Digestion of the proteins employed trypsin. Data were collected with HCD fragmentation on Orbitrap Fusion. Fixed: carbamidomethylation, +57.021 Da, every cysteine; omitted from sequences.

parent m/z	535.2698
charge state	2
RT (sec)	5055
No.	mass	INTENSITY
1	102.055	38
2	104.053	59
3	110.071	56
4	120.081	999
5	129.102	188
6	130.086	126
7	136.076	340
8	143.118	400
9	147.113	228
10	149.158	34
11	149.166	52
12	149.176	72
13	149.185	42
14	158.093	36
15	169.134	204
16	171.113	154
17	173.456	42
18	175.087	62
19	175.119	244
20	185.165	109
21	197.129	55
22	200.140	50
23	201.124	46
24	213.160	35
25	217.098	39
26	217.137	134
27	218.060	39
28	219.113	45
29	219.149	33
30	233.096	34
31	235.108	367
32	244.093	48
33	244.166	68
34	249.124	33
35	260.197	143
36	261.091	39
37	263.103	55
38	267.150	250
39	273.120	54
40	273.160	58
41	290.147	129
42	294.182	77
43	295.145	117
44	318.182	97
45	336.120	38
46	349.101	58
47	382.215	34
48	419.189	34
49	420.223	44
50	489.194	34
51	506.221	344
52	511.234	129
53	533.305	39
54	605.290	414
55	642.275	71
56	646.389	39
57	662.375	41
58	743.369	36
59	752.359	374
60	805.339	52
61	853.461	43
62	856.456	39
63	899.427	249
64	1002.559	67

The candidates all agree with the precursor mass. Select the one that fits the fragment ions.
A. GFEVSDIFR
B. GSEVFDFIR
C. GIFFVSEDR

C.

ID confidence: 0.99
Interpreted peaks: {"120.081": "imm(F)", "605.290": "y5", "143.118": "a2", "752.359": "y6", "506.221": "y4", "267.150": "int. FF-CO", "899.427": "y7", "175.119": "y1", "171.113": "b2", "290.147": "y2", "295.145": "int. FF", "318.182": "b3", "273.120": "y2-NH3", "102.055": "imm(E)", "158.093": "y1-NH3", "419.189": "y3", "489.194": "y4-NH3"}